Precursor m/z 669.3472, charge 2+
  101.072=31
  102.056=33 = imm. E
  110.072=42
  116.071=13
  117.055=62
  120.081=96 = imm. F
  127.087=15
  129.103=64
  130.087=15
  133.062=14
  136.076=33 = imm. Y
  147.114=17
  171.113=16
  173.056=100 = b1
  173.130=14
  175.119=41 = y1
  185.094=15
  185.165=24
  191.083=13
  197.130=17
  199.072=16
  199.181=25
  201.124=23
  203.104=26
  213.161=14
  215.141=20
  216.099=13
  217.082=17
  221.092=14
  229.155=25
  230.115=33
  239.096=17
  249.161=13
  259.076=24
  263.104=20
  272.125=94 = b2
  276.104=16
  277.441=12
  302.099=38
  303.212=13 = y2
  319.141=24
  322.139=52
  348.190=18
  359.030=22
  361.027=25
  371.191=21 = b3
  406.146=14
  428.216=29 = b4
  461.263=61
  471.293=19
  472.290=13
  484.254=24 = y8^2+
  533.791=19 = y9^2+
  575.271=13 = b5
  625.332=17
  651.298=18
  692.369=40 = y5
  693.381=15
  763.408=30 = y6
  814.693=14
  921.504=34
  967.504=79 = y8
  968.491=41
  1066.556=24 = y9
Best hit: [Carbamyl]-EVVGFAPYEKR - very likely, 90%
Molecular formula: C61H92N16O18; Monoisotopic mass: 1336.6776 Da; Error: +1.7 ppm; Source protein: 60S ribosomal protein L36 (AXG93_2839s1360, A0A176VE10); Position in protein: 49-59; Taxon: Marchantia polymorpha; Precursor neutral mass: 1336.680 Da; Order taken from the database: P7-E9

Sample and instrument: Organism: Marchantia polymorpha. The protein sample was treated with trypsin for digestion. Run on Q Exactive, fragmented with HCD.